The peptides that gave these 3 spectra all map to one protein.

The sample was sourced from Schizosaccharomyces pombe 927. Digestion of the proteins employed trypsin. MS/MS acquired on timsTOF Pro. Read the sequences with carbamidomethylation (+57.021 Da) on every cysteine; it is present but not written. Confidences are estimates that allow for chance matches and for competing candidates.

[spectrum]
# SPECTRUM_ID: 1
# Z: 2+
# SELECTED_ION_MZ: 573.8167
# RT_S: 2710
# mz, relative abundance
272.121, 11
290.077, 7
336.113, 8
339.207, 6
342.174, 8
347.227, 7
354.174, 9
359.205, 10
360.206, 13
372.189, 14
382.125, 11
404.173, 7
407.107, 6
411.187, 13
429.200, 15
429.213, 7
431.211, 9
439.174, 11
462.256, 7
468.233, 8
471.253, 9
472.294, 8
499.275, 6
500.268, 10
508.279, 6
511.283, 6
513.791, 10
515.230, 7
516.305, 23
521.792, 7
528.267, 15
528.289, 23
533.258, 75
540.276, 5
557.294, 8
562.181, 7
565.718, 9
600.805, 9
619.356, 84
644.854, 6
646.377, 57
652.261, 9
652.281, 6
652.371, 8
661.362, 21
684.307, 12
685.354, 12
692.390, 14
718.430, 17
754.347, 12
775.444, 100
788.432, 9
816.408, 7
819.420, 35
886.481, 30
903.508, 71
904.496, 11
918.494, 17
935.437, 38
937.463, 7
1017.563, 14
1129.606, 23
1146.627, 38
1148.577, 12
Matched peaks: 359.205: y(3)+ +PSR, 472.294: y(4)+ +L, 619.356: y(5)+ +F, 718.430: y(6)+ +V, 775.444: y(7)+ +G, 903.508: y(8)+ +Q, 516.305: y(9)++ +K, 372.189: b(3)+ +DKQ, 429.213: b(4)+ +G, 788.432: b(7)+ +VFL, 342.174: y(3)-NH3+, 886.481: y(8)-NH3+, 354.174: b(3)-H2O+, 1146.627: p+
Ranked matches:
1. DKQGVFLPSR: very strong

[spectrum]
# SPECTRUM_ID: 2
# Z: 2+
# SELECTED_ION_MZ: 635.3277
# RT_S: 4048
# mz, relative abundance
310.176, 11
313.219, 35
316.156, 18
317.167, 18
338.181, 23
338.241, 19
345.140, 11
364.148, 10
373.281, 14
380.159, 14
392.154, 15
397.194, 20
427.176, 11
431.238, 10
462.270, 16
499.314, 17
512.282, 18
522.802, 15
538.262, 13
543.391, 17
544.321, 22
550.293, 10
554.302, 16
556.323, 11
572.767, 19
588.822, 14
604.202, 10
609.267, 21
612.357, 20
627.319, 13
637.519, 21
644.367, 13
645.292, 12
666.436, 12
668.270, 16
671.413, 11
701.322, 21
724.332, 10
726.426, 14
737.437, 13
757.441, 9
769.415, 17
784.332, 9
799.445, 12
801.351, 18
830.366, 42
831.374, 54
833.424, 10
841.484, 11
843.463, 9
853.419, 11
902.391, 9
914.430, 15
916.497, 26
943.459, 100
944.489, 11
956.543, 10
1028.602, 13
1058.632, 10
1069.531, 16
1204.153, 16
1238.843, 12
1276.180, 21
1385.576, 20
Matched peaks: 338.181: y(2)+ +YR, 538.262: y(4)+ +AE, 701.322: y(5)+ +Y, 830.366: y(6)+ +E, 943.459: y(7)+ +I
Ranked matches:
1. GGLVIEYAEYR: very strong

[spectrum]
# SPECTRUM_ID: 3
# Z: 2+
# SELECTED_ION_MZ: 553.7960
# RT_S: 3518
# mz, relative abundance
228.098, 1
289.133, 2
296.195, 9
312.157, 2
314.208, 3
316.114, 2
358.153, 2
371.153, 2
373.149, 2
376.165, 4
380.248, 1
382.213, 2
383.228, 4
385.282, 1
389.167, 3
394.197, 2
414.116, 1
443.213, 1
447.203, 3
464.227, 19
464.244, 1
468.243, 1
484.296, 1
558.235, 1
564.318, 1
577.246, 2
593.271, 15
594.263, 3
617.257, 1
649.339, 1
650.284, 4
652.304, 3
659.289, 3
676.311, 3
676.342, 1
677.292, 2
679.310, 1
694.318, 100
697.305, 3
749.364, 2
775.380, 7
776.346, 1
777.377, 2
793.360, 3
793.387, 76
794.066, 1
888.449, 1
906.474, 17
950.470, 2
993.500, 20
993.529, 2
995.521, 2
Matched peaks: 464.227: y(4)+, 593.271: y(5)+ +E, 694.318: y(6)+ +T, 793.387: y(7)+ +V, 906.474: y(8)+ +I, 993.500: y(9)+ +S, 314.208: b(3)+ +LSI, 289.133: y(2)-NH3+, 376.165: y(3)-NH3+, 447.203: y(4)-NH3+, 676.311: y(6)-H2O+, 677.292: y(6)-NH3+, 775.380: y(7)-H2O+, 888.449: y(8)-H2O+, 296.195: b(3)-H2O+, 389.167: int. TEAS
Ranked matches:
1. LSIVTEASMR: very strong

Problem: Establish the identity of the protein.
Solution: Uncharacterized J domain-containing protein C63.03 (SPCC63.03, Q9Y7T0).

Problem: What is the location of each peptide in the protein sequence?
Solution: LSIVTEASMR (214-223), GGLVIEYAEYR (517-527), DKQGVFLPSR (597-606).

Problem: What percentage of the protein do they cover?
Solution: Residues covered: 31; residues in the protein: 612; coverage: 5%.